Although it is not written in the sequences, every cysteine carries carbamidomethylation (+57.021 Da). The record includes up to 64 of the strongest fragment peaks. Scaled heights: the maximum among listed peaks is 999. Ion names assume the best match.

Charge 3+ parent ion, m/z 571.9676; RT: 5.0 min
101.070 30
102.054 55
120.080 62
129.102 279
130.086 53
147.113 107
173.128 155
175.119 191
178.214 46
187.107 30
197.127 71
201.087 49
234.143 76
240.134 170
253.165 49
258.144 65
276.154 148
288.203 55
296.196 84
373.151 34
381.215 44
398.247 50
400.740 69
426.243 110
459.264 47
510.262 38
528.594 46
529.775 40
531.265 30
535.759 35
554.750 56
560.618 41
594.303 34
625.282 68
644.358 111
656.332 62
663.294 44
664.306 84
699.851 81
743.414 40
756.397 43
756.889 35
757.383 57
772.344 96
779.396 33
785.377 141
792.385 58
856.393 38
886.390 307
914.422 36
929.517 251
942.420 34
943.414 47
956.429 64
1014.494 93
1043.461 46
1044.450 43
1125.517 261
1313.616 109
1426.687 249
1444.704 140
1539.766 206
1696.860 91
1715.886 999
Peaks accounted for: y1 +R at 175.119; y2 +L at 288.203; y6++ at 400.740; y7 +E at 929.517; y8++ +E at 529.775; y9++ +E at 594.303; y11 +QE at 1444.704; b3 +LRQ at 398.247; b5 +EE at 656.332; b6 +E at 785.377; b7 +E at 914.422; b8++ +R at 535.759; b10 +EN at 1313.616; b11 +L at 1426.687; b12 +L at 1539.766; y12-NH3++ at 792.385; b2-NH3 at 253.165; b4-NH3 at 510.262; a6 at 757.383; immonium Q at 101.070; immonium E at 102.054
Match: LRQEEEERENLLR, 99%
Mods: none | Formula: C70H120N24O26 | Calculated monoisotopic mass: 1712.8806 Da | Mass error: +0.2 ppm | Explained intensity: 30% | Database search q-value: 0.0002

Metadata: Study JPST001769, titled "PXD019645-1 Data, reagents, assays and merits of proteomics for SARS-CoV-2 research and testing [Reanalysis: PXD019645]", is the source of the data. Protein digestion was performed with trypsin. The experiment used Orbitrap Fusion Lumos as its mass spectrometer.